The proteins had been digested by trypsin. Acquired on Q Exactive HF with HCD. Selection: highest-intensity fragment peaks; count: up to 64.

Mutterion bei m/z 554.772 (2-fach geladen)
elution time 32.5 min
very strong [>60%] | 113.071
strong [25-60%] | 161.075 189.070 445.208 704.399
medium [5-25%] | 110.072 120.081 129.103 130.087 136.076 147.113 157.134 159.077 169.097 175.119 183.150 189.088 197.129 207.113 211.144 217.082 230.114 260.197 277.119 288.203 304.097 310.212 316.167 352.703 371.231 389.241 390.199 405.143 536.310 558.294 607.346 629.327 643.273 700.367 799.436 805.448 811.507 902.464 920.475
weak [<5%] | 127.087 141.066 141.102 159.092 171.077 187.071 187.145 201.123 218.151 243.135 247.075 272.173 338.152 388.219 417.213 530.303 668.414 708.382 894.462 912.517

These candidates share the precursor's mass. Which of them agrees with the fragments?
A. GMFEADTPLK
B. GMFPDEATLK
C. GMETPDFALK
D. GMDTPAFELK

GMDTPAFELK, labeled D.

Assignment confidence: 99%
Marked peaks:
imm(F)	120.08
y1-H2O	129.10
y1-NH3	130.09
y1	147.11
a2	161.08
b2	189.07
y2	260.20
b3	304.10
int. PAF	316.17
y6++	352.70
y3-H2O	371.23
y3	389.24
b4	405.14
int. TPAF	417.21
int. PAFE	445.21
y4	536.31
int. PAFEL	558.29
y5	607.35
y6	704.40
y7	805.45
y8-H2O	902.46
y8	920.48